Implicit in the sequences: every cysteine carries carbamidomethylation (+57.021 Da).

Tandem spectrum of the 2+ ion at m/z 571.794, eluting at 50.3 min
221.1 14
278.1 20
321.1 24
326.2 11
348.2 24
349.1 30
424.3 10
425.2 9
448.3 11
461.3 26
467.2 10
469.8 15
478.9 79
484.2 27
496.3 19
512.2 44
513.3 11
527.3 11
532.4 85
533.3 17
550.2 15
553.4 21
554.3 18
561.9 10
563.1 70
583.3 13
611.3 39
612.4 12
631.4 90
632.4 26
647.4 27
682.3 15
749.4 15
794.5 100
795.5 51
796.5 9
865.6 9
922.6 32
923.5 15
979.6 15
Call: YGGAYVALNSK, 99%
PTMs: none
Chemical formula: C52H79N13O16
Calculated mass: 1141.5768 Da
Intensity explained: 69%
Source protein: Propionyl-CoA carboxylase beta chain (HNR31_000121, A0A7W0BYS4)
Measured neutral mass: 1141.573 Da
Residues the ladder does not order: N9-K11
Fragment annotation: b2 = 221.1; b3 = 278.1; a4 = 321.1; y3 = 348.2; b4 = 349.1; y4 = 461.3; a5 = 484.2; b5 = 512.2; b5 iso1 = 513.3; y5 = 532.4; y5 iso1 = 533.3; precursor-H2O++ = 563.1; a6 = 583.3; b6 = 611.3; b6 iso1 = 612.4; y6 = 631.4; y6 iso1 = 632.4; b7 = 682.3; y7 = 794.5; y8 = 865.6; y9 = 922.6; y9 iso1 = 923.5; y10 = 979.6

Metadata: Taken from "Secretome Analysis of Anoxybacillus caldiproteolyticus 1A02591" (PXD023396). Sampled organism(s): Thermaerobacillus caldiproteolyticus. Sample details: strain: 1A02591; material: culture supernatant (secretome); medium: casein medium (0.3% casein, 0.2% yeast extract, artificial seawater, pH 7.5); time: 12 h growth at 55°C; extract: TCA/acetone precipitated proteins, trypsin digest; genome: JAEILW000000000. The protease used was trypsin. The instrument was LTQ Orbitrap Elite, and the fragmentation method was CID. Fragment masses are of low resolution, good to about 0.5 m/z.